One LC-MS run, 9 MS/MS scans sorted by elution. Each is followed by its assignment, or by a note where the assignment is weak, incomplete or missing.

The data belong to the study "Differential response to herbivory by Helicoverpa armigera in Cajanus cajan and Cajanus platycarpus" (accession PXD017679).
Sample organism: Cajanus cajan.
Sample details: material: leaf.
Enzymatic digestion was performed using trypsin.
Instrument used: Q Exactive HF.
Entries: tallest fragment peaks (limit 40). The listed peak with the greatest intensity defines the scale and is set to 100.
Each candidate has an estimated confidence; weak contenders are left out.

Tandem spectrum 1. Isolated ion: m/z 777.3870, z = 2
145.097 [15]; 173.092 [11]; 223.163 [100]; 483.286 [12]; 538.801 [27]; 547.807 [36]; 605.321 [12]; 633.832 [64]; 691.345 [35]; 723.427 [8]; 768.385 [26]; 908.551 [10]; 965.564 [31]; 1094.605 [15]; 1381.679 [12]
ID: TADGDEGGKH(cam)QLIR [more likely than not, 65%]
What each peak is: a2 (145.10); b2 (173.09); y8(2+) (483.29); y9-H2O(2+) (538.80); y9(2+) (547.81); y10(2+) (605.32); y11(2+) (633.83); y12(2+) (691.35); y5 (723.43); p-H2O(2+) (768.39); y7 (908.55); y8 (965.56); y9 (1094.61); y12 (1381.68)

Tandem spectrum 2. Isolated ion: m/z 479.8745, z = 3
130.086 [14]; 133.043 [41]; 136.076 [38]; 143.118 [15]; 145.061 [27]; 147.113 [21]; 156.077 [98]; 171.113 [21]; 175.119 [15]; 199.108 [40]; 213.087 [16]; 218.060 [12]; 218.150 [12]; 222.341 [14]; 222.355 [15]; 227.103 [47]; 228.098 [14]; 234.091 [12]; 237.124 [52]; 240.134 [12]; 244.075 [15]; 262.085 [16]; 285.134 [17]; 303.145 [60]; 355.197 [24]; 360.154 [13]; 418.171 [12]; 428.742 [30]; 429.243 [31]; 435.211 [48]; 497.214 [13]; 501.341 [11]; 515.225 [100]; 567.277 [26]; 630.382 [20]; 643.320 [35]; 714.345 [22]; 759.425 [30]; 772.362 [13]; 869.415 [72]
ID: no peptide assigned

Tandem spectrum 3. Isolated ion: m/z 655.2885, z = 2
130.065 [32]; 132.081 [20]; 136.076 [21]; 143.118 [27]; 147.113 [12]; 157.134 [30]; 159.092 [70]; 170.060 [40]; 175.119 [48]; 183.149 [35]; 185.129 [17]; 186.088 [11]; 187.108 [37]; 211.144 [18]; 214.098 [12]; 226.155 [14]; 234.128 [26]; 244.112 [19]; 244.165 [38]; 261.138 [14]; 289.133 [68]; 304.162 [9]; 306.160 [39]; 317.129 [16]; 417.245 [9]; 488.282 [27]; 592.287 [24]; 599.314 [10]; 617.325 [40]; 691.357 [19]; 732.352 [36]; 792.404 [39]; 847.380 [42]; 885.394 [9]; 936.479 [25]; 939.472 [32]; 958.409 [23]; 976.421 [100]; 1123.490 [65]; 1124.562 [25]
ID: no confident match

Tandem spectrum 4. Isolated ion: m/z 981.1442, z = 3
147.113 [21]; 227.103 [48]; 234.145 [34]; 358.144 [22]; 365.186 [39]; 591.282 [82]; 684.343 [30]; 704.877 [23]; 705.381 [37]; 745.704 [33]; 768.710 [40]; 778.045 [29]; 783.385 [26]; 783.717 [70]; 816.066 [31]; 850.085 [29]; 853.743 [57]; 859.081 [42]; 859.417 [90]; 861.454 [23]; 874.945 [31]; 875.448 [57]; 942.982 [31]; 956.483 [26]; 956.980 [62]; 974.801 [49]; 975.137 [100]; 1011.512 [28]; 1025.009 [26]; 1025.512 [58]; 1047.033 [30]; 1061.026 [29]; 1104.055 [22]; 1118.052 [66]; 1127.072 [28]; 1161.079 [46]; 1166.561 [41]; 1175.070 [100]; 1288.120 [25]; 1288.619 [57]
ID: RLENFGFIQFRPGGEYHANNPEMSK picked at isotope +3 [more likely than not, 75%]; alternatively RLENFGFIQFRPGGEYHAN(deam)NPEMSK picked at isotope +2 [less likely, 5%]
What each peak is, assuming the first: y1 (147.11); y2 (234.15); y3 (365.19); y5 (591.28); b11(2+) (704.88); b11(2+) M+1 (705.38); b15(2+) (874.95); b15(2+) M+1 (875.45); b16(2+) (956.48); b16(2+) M+1 (956.98); b17(2+) (1025.01); b17(2+) M+1 (1025.51)

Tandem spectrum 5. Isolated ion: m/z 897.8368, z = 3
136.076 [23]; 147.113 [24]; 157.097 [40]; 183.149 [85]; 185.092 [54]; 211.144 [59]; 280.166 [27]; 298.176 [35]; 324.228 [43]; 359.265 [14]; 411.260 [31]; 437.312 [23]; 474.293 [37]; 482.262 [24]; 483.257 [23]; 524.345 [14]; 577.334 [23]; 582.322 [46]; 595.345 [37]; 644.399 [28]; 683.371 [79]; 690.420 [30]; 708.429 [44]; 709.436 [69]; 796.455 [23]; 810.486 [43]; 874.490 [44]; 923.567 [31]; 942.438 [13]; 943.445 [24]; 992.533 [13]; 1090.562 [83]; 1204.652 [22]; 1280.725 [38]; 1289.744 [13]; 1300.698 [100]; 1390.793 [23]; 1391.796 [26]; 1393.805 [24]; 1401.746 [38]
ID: SPSPLLLPAKDAVTPLSETEAVDLVK picked at isotope +1 [highly likely, 90%]
What each peak is: y1 (147.11); a2 (157.10); int. PL-CO (183.15); b2 (185.09); int. PL (211.14); int. SPL-H2O (280.17); int. SPL (298.18); int. PLL (324.23); y3 (359.27); int. SPLL (411.26); int. PLLL (437.31); y4 (474.29); b5 (482.26); int. PAKDA (483.26); b6-H2O (577.33); int. PAKDAV (582.32); b6 (595.35); y6 (644.40); b7-H2O (690.42); b7 (708.43); b7 M+1 (709.44); y8 (874.49); y10 (1090.56); b13 (1289.74); y12 (1300.70); b14 (1390.79); b14 M+1 (1391.80); y13 (1401.75)

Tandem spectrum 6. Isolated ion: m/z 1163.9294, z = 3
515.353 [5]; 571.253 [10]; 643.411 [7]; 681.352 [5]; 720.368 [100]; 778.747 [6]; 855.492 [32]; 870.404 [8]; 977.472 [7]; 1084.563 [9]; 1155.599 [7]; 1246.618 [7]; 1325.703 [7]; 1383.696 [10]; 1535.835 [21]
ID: ITNGLDFEDKLHPGGPFDPLGLANDPDQAALLK picked at isotope +1 [highly likely, 90%]
What each peak is: y5 (515.35); int. PGGPFD (571.25); y6 (643.41); y8 (855.49); b18(2+) (977.47); y10 (1084.56); y11 (1155.60); b11 (1246.62); y13 (1325.70); b12 (1383.70); y15 (1535.84)

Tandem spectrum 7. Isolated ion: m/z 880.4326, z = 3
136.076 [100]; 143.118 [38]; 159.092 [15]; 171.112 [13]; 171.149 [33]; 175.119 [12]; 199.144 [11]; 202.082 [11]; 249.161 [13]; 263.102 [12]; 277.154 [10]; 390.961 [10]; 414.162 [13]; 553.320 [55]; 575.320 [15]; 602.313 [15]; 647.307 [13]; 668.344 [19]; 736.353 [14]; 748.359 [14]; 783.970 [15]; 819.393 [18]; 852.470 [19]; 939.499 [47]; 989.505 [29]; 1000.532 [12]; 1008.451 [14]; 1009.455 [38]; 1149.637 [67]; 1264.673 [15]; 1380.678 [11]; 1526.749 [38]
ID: AVYSNSDVYIFDDPLSALDAHVAR picked at isotope +1 [highly likely, 90%]
What each peak is: imm(Y) (136.08); a2 (143.12); b2 (171.11); y1 (175.12); int. SN (202.08); int. YI-CO (249.16); int. FD (263.10); int. YI (277.15); y5 (553.32); y11(2+) (575.32); y6 (668.34); y8 (852.47); y9 (939.50); y11 (1149.64); y12 (1264.67); y14 (1526.75)

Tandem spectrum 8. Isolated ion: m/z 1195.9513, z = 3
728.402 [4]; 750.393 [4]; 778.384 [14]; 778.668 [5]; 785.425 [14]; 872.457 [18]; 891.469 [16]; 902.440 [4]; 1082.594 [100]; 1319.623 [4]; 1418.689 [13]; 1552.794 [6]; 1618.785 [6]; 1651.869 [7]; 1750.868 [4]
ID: HAGDLGNIIANADGVAETTIVDNQIPLSGPNSVVGR picked at isotope +1 [highly likely, 90%]
What each peak is: y7 (728.40); a8 (750.39); b8 (778.38); y8 (785.43); y9 (872.46); b9 (891.47); b19-NH3(2+) (902.44); y11 (1082.59); b14 (1319.62); b15 (1418.69); y15 (1552.79); b17 (1618.79); y16 (1651.87)

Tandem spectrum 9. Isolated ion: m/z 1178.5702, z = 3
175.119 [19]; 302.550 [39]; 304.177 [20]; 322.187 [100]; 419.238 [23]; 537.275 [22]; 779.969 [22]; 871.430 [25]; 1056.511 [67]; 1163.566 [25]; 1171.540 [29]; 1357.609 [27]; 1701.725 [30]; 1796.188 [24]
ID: ALHSAGIEVILDVVYNHTNEADDANPYTTSFR picked at isotope +1 [highly likely, 85%]
What each peak is: y1 (175.12); b3-H2O (304.18); b3 (322.19); b6 (537.28); y7 (871.43); y9 (1056.51); y10 (1171.54); y12 (1357.61); y15 (1701.73)